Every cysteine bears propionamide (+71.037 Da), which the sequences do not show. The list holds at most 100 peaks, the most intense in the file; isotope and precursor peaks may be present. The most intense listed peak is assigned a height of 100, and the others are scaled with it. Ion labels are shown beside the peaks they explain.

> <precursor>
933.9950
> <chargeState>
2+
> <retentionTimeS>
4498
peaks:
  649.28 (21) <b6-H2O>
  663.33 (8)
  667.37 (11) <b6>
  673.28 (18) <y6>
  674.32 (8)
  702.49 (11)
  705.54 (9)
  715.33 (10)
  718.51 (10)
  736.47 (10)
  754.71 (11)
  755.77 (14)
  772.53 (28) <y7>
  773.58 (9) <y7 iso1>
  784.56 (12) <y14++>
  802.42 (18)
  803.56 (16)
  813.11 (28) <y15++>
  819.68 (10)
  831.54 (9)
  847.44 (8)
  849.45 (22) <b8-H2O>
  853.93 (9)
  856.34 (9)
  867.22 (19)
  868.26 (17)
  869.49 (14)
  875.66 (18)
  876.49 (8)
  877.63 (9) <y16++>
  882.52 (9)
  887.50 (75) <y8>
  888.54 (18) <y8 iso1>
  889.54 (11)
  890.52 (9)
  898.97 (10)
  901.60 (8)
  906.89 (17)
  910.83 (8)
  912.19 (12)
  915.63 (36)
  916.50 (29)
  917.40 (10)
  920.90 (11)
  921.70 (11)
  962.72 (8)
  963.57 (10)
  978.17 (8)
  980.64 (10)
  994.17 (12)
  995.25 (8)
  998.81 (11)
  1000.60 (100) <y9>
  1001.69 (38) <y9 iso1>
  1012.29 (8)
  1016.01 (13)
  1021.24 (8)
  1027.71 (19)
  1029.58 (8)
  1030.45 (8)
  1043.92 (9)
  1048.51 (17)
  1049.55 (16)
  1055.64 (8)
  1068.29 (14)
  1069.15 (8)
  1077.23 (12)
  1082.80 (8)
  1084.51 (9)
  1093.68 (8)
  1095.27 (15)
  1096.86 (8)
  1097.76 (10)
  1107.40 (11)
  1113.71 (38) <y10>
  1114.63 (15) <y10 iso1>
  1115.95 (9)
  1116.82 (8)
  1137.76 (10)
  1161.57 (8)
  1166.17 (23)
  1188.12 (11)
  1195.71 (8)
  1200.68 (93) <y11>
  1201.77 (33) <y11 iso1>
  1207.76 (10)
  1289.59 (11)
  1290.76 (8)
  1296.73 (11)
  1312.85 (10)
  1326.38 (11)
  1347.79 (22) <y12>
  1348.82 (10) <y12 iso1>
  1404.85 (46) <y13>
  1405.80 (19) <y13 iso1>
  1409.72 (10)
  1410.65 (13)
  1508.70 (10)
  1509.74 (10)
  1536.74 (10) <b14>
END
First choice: LEGYGFSILDVQDVLAK
Confidence: secure
Formula: C86H135N19O27
Share of listed intensity explained: 43%
Bonds covered: 12 of 16
Observed mass: 1865.975 Da
Residues the ladder does not order: Q12-V14, L15-K17

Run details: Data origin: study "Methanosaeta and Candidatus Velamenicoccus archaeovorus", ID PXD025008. Sample conditions: run type: fraction series; organism: Methanosaeta and Candidatus Velamenicoccus archaeovorus (enrichment culture); material: cells; medium: methanogenic medium with limonene as carbon source; extract: 10 000 S pellet (10kS cells); fraction: gel slice 02. The sample was digested using trypsin. Instrument used: LTQ Orbitrap Velos. Fragmentation used: CID. MS2 resolution: low (0.5 m/z tolerance).